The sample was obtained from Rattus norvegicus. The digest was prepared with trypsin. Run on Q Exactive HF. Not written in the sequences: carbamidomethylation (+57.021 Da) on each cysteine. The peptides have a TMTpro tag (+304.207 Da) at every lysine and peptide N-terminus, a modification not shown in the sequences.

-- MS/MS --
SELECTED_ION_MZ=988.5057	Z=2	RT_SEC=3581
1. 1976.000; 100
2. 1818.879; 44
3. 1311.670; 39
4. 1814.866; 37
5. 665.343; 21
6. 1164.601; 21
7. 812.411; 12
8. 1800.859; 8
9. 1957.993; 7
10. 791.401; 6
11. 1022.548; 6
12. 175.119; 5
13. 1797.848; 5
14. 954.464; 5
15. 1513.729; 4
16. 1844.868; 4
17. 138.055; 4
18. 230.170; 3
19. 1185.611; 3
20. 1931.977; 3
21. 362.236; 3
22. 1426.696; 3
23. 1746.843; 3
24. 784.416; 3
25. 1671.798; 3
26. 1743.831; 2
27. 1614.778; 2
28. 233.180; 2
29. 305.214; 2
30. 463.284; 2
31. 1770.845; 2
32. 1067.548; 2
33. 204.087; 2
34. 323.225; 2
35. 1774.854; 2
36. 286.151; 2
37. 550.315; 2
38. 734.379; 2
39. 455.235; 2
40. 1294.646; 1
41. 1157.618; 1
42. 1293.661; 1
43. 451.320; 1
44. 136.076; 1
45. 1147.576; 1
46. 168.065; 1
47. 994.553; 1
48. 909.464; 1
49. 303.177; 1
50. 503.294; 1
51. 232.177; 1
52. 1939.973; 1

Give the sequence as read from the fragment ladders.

A precursor at m/z 988.5057 with charge 2+ means a neutral mass of 1974.997 Da.

y ladder (C-terminus first), start = water + proton (19.018):
y1 175.119: +156.101 = R
y2 303.177: +128.058 = Q
y4 503.294: +200.117 = tentatively L/I + S, or T + V, order unknown
y? 734.379: +231.085 = tentatively A + C(+57.02), order unknown
y? 791.401: +57.022 = G
y? 954.464: +163.063 = Y
y? 1067.548: +113.084 = L/I
y? 1164.601: +97.053 = P
y? 1311.670: +147.069 = F
y? 1426.696: +115.026 = D
y? 1513.729: +87.033 = S
y? 1614.778: +101.049 = T
Difference between MH+ and the last y ion: 361.23 = G with the terminal +304.21

The b series is read from the N-terminus and starts from a proton (1.007):
b1 362.236: +361.229 = G with the terminal +304.21
b2 463.284: +101.048 = T
b3 550.315: +87.031 = S
b4 665.343: +115.028 = D
b5 812.411: +147.068 = F
b6 909.464: +97.053 = P
b7 1022.548: +113.084 = L/I
b8 1185.611: +163.063 = Y

These steps get as far as GTSDFPLYG(231.085 Da)(200.117 Da)QR, leaving the gaps open. Each L may be isoleucine.

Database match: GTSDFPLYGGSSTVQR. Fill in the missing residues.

231.085: GSS, 231.086 by calculation
200.117: TV, 200.116 by calculation
The whole peptide comes to 1974.997 Da, against 1974.997 measured.

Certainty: firm
Explained peaks: 136.08: Imm-Y | 175.12: y1 | 286.15: y2-NH3 | 303.18: y2 | 305.21: intact tag | 362.24: b1 | 463.28: b2 | 503.29: y4 | 550.32: b3 | 665.34: b4 | 734.38: y7 | 784.42: a5 | 791.40: y8 | 812.41: b5 | 909.46: b6 | 954.46: y9 | 994.55: a7 | 1022.55: b7 | 1067.55: y10 | 1147.58: y11-NH3 | 1157.62: a8 | 1164.60: y11 | 1185.61: b8 | 1293.66: y12-H2O | 1294.65: y12-NH3 | 1311.67: y12 | 1426.70: y13 | 1513.73: y14 | 1614.78: y15 | 1976.00: parent